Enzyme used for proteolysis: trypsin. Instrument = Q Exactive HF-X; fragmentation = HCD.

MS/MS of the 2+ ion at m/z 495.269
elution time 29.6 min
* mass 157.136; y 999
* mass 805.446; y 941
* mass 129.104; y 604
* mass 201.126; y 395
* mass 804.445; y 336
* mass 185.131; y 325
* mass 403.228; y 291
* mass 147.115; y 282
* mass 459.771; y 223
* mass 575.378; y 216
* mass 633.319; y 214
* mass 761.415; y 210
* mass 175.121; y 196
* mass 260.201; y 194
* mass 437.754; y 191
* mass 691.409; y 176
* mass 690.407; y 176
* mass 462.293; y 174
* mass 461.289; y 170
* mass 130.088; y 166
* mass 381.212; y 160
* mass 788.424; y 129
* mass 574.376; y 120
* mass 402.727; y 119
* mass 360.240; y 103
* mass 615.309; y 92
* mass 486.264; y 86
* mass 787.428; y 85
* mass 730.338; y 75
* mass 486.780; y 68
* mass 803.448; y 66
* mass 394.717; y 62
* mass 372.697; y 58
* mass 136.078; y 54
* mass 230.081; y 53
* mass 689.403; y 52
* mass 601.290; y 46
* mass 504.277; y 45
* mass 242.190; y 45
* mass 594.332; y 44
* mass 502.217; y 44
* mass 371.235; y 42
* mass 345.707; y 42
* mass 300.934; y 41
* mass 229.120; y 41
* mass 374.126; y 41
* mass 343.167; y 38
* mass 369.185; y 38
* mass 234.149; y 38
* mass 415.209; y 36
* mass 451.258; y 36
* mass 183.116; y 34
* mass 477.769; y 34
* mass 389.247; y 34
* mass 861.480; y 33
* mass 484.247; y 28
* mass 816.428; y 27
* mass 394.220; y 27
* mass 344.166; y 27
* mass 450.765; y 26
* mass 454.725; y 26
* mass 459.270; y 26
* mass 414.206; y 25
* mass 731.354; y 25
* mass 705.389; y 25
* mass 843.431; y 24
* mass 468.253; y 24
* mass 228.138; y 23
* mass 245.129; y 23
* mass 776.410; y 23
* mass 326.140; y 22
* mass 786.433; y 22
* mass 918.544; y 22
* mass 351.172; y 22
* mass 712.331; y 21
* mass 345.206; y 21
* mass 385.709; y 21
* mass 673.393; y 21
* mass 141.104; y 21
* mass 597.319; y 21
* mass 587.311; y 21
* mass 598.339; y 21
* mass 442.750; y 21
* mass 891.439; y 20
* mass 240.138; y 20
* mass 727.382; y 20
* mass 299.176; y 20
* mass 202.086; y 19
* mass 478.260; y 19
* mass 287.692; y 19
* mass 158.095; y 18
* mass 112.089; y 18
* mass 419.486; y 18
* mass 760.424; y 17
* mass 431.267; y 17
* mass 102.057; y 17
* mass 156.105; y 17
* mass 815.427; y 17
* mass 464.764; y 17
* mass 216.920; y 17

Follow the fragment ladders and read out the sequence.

Precursor neutral mass is 988.523 Da (m/z 495.269, charge state 2+).

From a start of water plus a proton (19.018), the y ions read from the C-terminal end:
y1 147.115: +128.097 = K
y2 260.201: +113.086 = L/I
y3 389.247: +129.046 = E
y4 504.277: +115.030 = D
y5 633.319: +129.042 = E
y6 761.415: +128.096 = K
The last y ion falls 228.12 short of MH+, which corresponds to a mass that would fit D + L/I, or E + V

The b series goes from the N-terminus, and its starting value is a proton (1.007):
b2 229.120: +228.113 = a mass that would fit D + L/I, or E + V, or M + P
b4 486.264: +257.144 = a mass that would fit E + K, or R + T
b5 601.290: +115.026 = D
b6 730.338: +129.048 = E
End of the b ladder to MH+ - H2O: 241.18 = a mass that would fit K + L/I

Sequence with mass gaps: (228.113 Da)KEDELK. Any L could be I.

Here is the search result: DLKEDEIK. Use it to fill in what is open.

Gap 228.113 -> DL (228.111)
Calculated mass 988.508 Da; observed 988.523 Da.

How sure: 99%
Matched peaks:
imm E: 102.06
y1-H2O: 129.10
y1-NH3: 130.09
y1: 147.12
a2: 201.13
b2: 229.12
y2-H2O: 242.19
y2: 260.20
y3-H2O: 371.24
y6-NH3²⁺: 372.70
int EDE: 374.13
y6²⁺: 381.21
y3: 389.25
y7²⁺: 437.75
b4-H2O: 468.25
b4: 486.26
y4: 504.28
b5: 601.29
y5-H2O: 615.31
y5: 633.32
b6-H2O: 712.33
b6: 730.34
y6: 761.42